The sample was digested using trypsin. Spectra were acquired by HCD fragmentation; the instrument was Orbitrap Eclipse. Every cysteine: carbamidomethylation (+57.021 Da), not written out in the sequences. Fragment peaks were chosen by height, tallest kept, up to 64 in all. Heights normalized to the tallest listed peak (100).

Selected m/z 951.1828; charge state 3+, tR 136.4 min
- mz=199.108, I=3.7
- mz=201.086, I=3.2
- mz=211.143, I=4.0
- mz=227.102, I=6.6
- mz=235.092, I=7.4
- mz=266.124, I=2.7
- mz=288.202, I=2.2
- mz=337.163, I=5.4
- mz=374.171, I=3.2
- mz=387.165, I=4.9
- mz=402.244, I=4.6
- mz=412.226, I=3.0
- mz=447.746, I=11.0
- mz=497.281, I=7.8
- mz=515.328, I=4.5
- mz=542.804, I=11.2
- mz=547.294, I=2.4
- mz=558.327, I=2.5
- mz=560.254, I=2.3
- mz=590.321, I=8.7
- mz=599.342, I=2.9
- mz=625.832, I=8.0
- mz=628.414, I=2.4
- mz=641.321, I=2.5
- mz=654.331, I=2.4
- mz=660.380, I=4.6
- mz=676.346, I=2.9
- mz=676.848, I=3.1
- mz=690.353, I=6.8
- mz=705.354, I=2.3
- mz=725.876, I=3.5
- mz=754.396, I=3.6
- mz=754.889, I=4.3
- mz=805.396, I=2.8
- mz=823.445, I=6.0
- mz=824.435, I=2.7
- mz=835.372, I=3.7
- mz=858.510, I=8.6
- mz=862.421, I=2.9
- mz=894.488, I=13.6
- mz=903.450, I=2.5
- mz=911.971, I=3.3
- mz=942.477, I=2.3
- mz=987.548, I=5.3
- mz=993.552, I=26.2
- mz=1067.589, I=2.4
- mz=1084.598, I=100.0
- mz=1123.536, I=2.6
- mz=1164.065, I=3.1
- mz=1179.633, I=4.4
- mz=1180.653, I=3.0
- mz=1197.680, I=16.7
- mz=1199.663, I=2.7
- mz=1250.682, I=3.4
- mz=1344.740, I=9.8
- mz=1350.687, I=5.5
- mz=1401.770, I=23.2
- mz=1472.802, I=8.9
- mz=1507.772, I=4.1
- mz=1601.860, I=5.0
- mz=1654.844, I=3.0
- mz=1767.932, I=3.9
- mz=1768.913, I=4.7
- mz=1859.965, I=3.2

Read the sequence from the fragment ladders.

The 3+ precursor ion, m/z 951.1828, has neutral mass 2850.527 Da.

Series: y; read from: C-terminus; start: water plus a proton (19.018):
y2 288.202: +269.184 = a gap that could be L/I + R
y3 402.244: +114.042 = N
y4 515.328: +113.084 = L/I
y5 628.414: +113.086 = L/I
y7 858.510: +230.096 = a gap that could be E + T, or M + V
y8 987.548: +129.038 = E
y9 1084.598: +97.050 = P
y10 1197.680: +113.082 = L/I
y11 1344.740: +147.060 = F
y12 1401.770: +57.030 = G
y13 1472.802: +71.032 = A
y14 1601.860: +129.058 = E
Subtract the last y ion from the whole peptide (MH+): 1249.67 = a stretch of undetermined residues

Take a proton (1.007) as the start and read the b series from the N-terminus:
b(n) 266.124: +265.117 = a gap that could be H + Q
b(n) 337.163: +71.039 = A
b(n) 547.294: +210.131 = a gap that could be L/I + P
b(n) 660.380: +113.086 = L/I
b(n) 823.445: +163.065 = Y
b(n) 894.488: +71.043 = A
b(n) 993.552: +99.064 = V
b(n) 1179.633: +186.081 = W
b(n) 1250.682: +71.049 = A
b(n) 1507.772: +257.090 = a gap that could be C(+57.02) + P, or E + Q
b(n) 1654.844: +147.072 = F
b(n) 1767.932: +113.088 = L/I

Result: (265.117 Da)A(210.131 Da)LYAVWAEAGFLPE(230.096 Da)LLN(269.184 Da), incomplete where a mass is shown. I and L are not distinguished.

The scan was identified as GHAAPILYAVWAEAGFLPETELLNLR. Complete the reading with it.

GHA weighs 265.117, for the gap of 265.117.
PI weighs 210.137, for the gap of 210.131.
TE weighs 230.090, for the gap of 230.096.
LR weighs 269.185, for the gap of 269.184.
Whole peptide: calculated 2850.507 Da, measured 2850.527.

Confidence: very likely
Peak identities: PE-CO internal at 199.108 | AE internal at 201.086 | PI internal at 211.143 | PE internal at 227.102 | b3 at 266.124 | y2 at 288.202 | b4 at 337.163 | WAE internal at 387.165 | y3 at 402.244 | b8²⁺ at 412.226 | b9²⁺ at 447.746 | b10²⁺ at 497.281 | y4 at 515.328 | y9²⁺ at 542.804 | b6 at 547.294 | PILYA internal at 558.327 | b11²⁺ at 590.321 | y10²⁺ at 599.342 | b12²⁺ at 625.832 | y5 at 628.414 | b7 at 660.380 | b13²⁺ at 690.353 | b14²⁺ at 725.876 | b15²⁺ at 754.396 | b8 at 823.445 | y7 at 858.510 | b9 at 894.488 | y8 at 987.548 | b10 at 993.552 | y9-NH3 at 1067.589 | y9 at 1084.598 | b11 at 1179.633 | y10-NH3 at 1180.653 | y10 at 1197.680 | b12 at 1250.682 | y11 at 1344.740 | y12 at 1401.770 | y13 at 1472.802 | b15 at 1507.772 | y14 at 1601.860 | b16 at 1654.844 | b17 at 1767.932